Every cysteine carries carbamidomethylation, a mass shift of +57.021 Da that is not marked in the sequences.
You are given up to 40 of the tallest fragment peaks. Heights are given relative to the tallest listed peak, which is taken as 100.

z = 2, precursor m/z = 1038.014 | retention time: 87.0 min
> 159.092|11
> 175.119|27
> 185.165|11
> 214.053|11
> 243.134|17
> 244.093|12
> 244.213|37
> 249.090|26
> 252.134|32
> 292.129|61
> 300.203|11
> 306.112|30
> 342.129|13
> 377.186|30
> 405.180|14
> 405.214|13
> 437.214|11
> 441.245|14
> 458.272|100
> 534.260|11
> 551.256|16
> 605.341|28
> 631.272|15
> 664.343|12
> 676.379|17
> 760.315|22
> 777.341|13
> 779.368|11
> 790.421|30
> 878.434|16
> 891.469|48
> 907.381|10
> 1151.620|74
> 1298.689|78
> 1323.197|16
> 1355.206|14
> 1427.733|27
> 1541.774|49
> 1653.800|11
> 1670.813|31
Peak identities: y1 +R (175.119); y4 +PSV (458.272); y5 +F (605.341); y6 +A (676.379); y7 +N (790.421); y8 +T (891.469); y10 +IF (1151.620); y11 +F (1298.689); y12 +E (1427.733); y13 +N (1541.774); y14 +E (1670.813); b3 +SGF (292.129); b4 +L (405.214); b5 +E (534.260); b7 +NE (777.341); y4-NH3 (441.245); y14-NH3 (1653.800); b6-NH3 (631.272); b7-NH3 (760.315); b8-NH3 (907.381); internal LE (243.134); internal EN (244.093)
Proposed sequence: SGFLENEFIFTNAFPSVR
Probability correct: 99%
Modified residues: none; Elemental formula: C97H139N23O28; Matched intensity: 69%; Backbone bonds with an ion: 12 of 17; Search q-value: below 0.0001; Taxon: Entamoeba histolytica; Residues the ladder does not order: S1-F3, I9-F10, P15-V17

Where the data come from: The sample was prepared from Entamoeba histolytica HM-1:IMSS. Recorded for this sample: strain: HM-1:IMSS; material: trophozoites; genotype: empty vector (pEhEx-HA mock); treatment: DSP crosslinking; medium: BIS medium; extract: anti-HA co-immunoprecipitation eluate. Cleaved with trypsin. The mass spectrometer was Orbitrap Fusion Lumos.